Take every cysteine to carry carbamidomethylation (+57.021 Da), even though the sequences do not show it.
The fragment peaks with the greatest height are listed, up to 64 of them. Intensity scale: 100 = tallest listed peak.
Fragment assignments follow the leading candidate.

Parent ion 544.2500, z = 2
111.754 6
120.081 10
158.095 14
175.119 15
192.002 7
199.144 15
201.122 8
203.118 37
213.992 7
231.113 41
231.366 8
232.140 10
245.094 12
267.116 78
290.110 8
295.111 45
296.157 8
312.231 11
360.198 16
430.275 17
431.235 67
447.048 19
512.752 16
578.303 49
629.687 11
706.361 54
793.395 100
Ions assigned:
175.119	y1 +R
232.140	y2 +G
360.198	y3 +Q
431.235	y4 +A
578.303	y5 +F
706.361	y6 +Q
793.395	y7 +S
295.111	b2 +M[Oxidation]F
231.113	b2-CH4SO
267.116	a2
120.081	imm F
Best match: M[Oxidation]FSQFAQGR (prob. 90%)
PTMs: oxidation on M1; Calculated monoisotopic mass: 1086.4917 Da; Explained intensity: 71%; Bond coverage: 7 of 8; Neutral mass: 1086.485 Da; Residues the ladder does not order: M1-F2

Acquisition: Source species: Homo sapiens. The method of fragmentation was HCD.